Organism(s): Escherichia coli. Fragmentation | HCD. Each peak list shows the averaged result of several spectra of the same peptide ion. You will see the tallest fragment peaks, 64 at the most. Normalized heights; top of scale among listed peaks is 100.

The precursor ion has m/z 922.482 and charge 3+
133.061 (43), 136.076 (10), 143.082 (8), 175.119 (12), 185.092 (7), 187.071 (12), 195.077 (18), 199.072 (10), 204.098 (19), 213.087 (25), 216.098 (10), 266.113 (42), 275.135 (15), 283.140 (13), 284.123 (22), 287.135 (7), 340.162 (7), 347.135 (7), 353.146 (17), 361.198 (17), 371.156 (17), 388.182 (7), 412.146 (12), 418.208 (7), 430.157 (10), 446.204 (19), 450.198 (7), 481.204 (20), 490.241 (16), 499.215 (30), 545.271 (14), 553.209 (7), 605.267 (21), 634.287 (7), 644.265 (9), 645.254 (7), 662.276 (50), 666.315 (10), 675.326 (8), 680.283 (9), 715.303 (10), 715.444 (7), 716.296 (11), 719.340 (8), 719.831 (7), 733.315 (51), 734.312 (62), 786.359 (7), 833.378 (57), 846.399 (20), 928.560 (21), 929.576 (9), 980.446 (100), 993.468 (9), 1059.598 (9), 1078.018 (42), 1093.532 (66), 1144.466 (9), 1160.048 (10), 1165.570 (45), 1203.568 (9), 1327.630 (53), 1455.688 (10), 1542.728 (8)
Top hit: IEVIRGPM(ox)STLYGSDAMGGVVNIITR
How sure: 0.45
Next best: IEVIRGPMSTLYGSDAM(ox)GGVVNIITR (prob. 0.15)
Marked peaks for the leading candidate: 175.119: y1+, 715.444: y6+, 928.560: y9+, 1059.598: y10+, 1078.018: y21++, 136.076: Imm-Y, 929.576: y9+ isotope